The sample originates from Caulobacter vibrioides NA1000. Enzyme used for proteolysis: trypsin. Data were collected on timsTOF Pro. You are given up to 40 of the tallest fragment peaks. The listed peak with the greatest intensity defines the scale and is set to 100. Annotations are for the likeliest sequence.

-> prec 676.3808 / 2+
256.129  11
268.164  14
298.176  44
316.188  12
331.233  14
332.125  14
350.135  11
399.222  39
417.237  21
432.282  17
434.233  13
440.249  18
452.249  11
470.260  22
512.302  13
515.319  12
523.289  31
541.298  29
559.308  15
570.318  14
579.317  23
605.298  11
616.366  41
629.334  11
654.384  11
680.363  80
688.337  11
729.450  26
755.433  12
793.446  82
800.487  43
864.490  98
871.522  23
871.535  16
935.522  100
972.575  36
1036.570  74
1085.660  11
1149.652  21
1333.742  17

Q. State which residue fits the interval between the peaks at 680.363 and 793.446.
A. The step is 113.083; leucine or isoleucine (L/I) has residue mass 113.084 and matches it.

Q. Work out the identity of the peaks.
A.
ion	m/z
y3	331.233
y4	432.282
y5	579.317
y6	680.363
y7	793.446
y8	864.490
y9	935.522
y10	1036.570
y11	1149.652
b3	316.188
b4	417.237
b6	559.308
y5-CH4SO	515.319
y6-CH4SO	616.366
y7-CH4SO	729.450
y8-CH4SO	800.487
y9-CH4SO	871.522
y10-CH4SO	972.575
y11-CH4SO	1085.660
b3-H2O	298.176
b4-H2O	399.222
b5-H2O	470.260
b6-H2O	541.298
b7-H2O	654.384
b8-H2O	755.433
int TM[Oxidation]T-H2O	332.125
int TM[Oxidation]T	350.135

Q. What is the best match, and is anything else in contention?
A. TTLTAAITM[Oxidation]TLAK - 99%

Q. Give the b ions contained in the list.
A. b3, b4 and b6.

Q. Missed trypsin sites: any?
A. No missed sites.

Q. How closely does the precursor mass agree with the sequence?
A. Calculated m/z 676.3787 implies an error of +3.1 ppm.